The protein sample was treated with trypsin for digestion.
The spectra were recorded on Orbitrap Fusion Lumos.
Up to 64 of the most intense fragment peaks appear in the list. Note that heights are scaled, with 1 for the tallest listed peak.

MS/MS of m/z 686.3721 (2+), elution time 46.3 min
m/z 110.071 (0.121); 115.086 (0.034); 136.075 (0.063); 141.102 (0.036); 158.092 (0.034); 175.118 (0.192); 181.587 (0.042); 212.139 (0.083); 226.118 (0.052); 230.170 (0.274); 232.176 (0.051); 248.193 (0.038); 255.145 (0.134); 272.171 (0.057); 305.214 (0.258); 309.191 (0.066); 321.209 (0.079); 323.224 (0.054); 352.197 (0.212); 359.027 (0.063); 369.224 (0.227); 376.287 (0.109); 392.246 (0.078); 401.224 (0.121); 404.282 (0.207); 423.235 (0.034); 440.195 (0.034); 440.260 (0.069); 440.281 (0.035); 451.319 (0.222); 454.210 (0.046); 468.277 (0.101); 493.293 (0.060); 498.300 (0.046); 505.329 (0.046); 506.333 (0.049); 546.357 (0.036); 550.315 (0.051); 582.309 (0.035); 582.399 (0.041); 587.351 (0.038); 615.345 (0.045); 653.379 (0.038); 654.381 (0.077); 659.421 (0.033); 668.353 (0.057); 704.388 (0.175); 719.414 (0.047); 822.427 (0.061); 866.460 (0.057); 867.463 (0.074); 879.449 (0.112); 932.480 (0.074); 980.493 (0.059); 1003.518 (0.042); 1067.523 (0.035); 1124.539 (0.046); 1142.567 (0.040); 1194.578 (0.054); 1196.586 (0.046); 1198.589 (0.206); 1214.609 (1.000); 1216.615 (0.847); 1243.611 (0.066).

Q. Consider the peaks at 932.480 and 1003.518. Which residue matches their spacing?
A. Observed difference: 71.038. Matching residue: alanine (A). Residue mass: 71.037.

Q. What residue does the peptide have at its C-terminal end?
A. Arginine, i.e. R.

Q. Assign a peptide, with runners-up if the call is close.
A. [+304.2071]-STGPGPMAPPR [0.99]

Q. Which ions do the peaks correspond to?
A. y1 175.118 | y2 272.171 | y3 369.224 | y4 440.260 | y6 668.353 | y8 822.427 | y9 879.449 | y10 980.493 | b1 392.246 | b2 493.293 | b3 550.315 | b5 704.388 | b7 932.480 | b8 1003.518 | y1-NH3 158.092 | y2-NH3 255.145 | y3-NH3 352.197 | y4-NH3 423.235 | int. PGPMA 454.210 | whole tag 305.214

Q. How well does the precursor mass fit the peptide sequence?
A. Theory gives m/z 686.3723; the error is then -0.3 ppm.

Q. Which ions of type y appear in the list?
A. y1, y2, y3, y4, y6, y8, y9 and y10.